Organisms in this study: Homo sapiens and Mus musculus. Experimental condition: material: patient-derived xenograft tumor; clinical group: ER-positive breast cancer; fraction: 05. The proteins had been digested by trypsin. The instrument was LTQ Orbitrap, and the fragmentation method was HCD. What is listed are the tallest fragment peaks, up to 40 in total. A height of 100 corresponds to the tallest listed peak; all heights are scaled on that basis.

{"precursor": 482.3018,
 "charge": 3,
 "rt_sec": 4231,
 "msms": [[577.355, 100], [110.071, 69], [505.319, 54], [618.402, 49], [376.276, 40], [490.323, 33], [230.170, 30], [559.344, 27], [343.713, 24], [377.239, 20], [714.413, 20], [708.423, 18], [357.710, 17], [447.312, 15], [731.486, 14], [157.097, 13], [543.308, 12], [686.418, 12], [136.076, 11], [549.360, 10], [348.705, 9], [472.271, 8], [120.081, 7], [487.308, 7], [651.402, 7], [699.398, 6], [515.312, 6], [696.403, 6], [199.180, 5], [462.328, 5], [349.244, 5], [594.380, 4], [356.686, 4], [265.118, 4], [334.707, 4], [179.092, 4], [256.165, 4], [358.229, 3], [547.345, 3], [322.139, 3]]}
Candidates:
- (+229.16)-FLSHLIEK(+229.16)	99%
PTMs: a TMT 6/10/11-plex tag on the N-terminus and a TMT 6/10/11-plex tag on K8
Calculated monoisotopic mass: 1443.8855 Da
Mass error: -1.4 ppm
Measured neutral mass: 1443.884 Da
Order not shown by the fragments: none
Annotated peaks:
577.355  b3
110.071  Imm-H
505.319  y2
618.402  y3
376.276  y1
490.323  b2
230.170  cleaved tag
559.344  b3-H2O
377.239  b1
714.413  b4
357.710  b4^2+
731.486  y4
686.418  a4
549.360  a3
348.705  b4-H2O^2+
120.081  Imm-F
487.308  y2-H2O
696.403  b4-H2O
462.328  a2
349.244  a1